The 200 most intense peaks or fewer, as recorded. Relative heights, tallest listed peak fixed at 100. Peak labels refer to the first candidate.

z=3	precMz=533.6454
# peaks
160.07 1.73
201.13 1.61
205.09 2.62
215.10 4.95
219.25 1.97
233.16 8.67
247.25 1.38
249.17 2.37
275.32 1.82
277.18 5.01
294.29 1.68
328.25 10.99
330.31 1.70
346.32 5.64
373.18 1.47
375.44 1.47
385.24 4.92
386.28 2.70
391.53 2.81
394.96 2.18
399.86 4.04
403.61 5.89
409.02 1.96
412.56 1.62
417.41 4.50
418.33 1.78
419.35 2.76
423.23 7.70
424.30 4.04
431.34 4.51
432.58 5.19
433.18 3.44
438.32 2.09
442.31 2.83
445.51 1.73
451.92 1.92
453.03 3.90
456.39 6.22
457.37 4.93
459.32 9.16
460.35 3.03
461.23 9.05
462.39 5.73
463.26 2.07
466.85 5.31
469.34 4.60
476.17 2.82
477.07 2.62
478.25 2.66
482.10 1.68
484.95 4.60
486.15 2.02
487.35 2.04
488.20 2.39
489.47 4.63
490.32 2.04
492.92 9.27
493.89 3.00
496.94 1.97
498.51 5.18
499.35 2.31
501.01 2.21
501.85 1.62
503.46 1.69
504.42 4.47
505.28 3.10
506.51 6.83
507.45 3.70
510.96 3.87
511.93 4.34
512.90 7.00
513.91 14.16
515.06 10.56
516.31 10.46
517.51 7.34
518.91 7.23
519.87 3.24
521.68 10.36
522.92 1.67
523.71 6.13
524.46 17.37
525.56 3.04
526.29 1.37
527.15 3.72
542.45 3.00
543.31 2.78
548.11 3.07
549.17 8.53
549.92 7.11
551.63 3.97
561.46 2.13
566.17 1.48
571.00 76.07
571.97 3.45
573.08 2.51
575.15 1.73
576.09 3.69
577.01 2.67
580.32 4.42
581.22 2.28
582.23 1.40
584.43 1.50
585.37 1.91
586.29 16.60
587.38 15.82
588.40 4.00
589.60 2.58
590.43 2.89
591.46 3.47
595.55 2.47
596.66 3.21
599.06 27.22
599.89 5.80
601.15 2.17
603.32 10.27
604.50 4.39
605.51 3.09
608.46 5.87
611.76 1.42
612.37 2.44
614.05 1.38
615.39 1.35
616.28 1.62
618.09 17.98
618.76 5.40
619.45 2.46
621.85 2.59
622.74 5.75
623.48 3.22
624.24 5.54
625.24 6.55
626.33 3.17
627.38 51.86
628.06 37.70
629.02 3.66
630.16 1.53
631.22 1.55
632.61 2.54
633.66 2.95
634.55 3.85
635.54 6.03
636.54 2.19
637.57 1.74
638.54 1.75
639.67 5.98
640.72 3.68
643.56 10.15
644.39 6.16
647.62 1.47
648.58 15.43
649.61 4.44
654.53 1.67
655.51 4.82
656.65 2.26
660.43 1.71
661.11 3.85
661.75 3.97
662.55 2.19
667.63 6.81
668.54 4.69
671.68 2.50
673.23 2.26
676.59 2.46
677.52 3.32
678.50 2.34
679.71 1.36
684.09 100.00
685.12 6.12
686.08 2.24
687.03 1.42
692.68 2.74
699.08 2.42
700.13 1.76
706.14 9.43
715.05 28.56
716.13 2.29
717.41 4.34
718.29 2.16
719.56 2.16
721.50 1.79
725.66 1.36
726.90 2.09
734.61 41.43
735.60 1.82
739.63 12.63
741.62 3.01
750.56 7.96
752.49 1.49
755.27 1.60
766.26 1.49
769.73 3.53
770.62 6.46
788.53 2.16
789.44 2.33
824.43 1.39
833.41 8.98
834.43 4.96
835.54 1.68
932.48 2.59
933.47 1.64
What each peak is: y4 at 487.35, y11++ at 571.00, y12++ +L at 627.38, y13++ +I at 684.09, y14++ +T at 734.61, b2 +MT at 233.16, b4 +IL at 459.32, b3-H2O at 328.25, b4 isotope at 460.35
Ranked matches: {"MTILGAPAVEEVIKK": "95%"}
Formula: C72H127N17O21S
Mass error: +1.9 ppm
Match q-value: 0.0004

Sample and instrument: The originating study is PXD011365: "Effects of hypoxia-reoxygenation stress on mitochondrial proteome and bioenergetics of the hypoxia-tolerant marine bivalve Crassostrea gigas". Organism(s): Magallana gigas. Recorded for this sample: material: gill mitochondria; extract: phosphoprotein-enriched mitochondrial proteins. Digestion of the proteins employed trypsin. MS2 resolution: low (0.5 m/z tolerance).